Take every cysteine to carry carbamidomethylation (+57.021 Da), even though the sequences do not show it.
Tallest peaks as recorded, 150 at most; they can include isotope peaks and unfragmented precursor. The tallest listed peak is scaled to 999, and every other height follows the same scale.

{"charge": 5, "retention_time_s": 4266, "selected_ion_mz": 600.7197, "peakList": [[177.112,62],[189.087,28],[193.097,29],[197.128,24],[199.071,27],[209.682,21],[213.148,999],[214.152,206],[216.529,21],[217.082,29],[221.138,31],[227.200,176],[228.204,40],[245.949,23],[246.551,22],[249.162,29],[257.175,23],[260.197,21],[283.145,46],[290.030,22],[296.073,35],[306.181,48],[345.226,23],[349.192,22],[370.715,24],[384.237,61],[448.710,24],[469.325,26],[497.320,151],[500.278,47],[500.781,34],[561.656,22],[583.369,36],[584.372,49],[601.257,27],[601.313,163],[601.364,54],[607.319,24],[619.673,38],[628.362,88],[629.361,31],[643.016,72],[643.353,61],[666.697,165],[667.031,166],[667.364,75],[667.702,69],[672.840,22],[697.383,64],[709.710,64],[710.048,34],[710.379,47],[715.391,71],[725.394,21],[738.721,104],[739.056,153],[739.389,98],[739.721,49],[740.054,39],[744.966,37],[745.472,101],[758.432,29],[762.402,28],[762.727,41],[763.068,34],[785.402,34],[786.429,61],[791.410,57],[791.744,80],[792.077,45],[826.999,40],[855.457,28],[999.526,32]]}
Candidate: RQVLMSASEAAEMILRVDNIIRCAPR (0.90)
Mods: only the fixed ones
Mass error: -0.2 ppm
Cleavages seen: 9 of 25
Protein match: T-complex protein 1 subunit beta (CCT2, Q9W392)
Taxon: Drosophila melanogaster
Residues the ladder does not order: R1-V3, A11-D18, N19-R26
Annotated peaks:
y8²⁺ 500.278
y16³⁺ 643.016
y17³⁺ 666.697
y18³⁺ 709.710
y19³⁺ 738.721
y20³⁺ 762.402
y21³⁺ 791.410
b3 384.237
b4 497.320
b4²⁺ 249.162
b5 628.362
b6 715.391
b7 786.429
b6-H2O 697.383
b6-H2O²⁺ 349.192
b8-H2O 855.457
a2 257.175
a4 469.325
a7 758.432
y8²⁺ 13C 500.781
b5 13C 629.361
y16³⁺ 13C 643.353
y17³⁺ 13C 667.031
y17³⁺ 13C2 667.364
y17³⁺ 13C3 667.702
y18³⁺ 13C 710.048
y18³⁺ 13C2 710.379
y19³⁺ 13C 739.056
y19³⁺ 13C2 739.389
y19³⁺ 13C3 739.721
y21³⁺ 13C 791.744
y21³⁺ 13C2 792.077

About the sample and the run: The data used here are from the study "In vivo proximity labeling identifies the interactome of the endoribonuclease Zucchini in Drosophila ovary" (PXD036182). Species sampled: Drosophila melanogaster. Sample conditions: material: ovary; extract: streptavidin-enriched biotinylated peptides. The digestion used trypsin. MS2 spectra: HCD, acquired on Orbitrap Eclipse.